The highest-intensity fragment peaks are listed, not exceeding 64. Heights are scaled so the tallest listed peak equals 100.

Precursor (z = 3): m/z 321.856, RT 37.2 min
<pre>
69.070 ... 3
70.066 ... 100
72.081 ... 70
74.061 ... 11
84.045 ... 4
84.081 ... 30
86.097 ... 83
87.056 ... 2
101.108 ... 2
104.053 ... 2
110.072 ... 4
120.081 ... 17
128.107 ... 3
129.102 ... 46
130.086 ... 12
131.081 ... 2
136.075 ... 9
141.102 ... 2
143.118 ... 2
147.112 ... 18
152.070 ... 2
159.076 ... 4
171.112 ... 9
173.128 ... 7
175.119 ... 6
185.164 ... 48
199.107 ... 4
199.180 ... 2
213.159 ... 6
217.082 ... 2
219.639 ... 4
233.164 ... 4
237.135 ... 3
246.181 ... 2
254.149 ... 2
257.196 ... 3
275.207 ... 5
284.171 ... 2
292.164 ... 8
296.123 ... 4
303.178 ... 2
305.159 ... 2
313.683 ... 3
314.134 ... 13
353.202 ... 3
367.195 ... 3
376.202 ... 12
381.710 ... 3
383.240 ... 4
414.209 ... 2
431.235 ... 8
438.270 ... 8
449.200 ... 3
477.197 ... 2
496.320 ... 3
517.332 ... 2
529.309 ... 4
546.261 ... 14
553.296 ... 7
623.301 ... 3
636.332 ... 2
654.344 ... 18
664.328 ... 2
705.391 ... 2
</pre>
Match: VIPTDYKK
Est. probability: 99%
Alternatives: none
Molecular formula: C45H74N10O13
Calculated monoisotopic mass: 962.5437 Da
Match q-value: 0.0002
Species: Saccharomyces cerevisiae
Neutral mass: 962.546 Da
Residues the ladder does not order: V1-I2
Annotated peaks:
147.112 y1
74.061 y1++
275.207 y2
438.270 y3
219.639 y3++
553.296 y4
654.344 y5
376.202 y6++
213.159 b2
129.102 y1-H2O
130.086 y1-NH3
257.196 y2-H2O
636.332 y5-H2O
367.195 y6-H2O++
185.164 a2
171.112 PT-CO internal
199.107 PT internal
217.082 TD internal
292.164 YK internal
296.123 PTD-H2O internal
314.134 PTD internal
477.197 PTDY internal
70.066 imm P
72.081 imm V
84.081 imm K-NH3
86.097 imm L/I
101.108 imm K
136.075 imm Y

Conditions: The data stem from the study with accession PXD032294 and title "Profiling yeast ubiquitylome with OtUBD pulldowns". Source organism: Saccharomyces cerevisiae. Sample conditions: material: whole cell lysate, affinity pulldown eluate; medium: YPD; time: mid-exponential phase. Enzyme used for proteolysis: trypsin. Spectrometer: Q Exactive.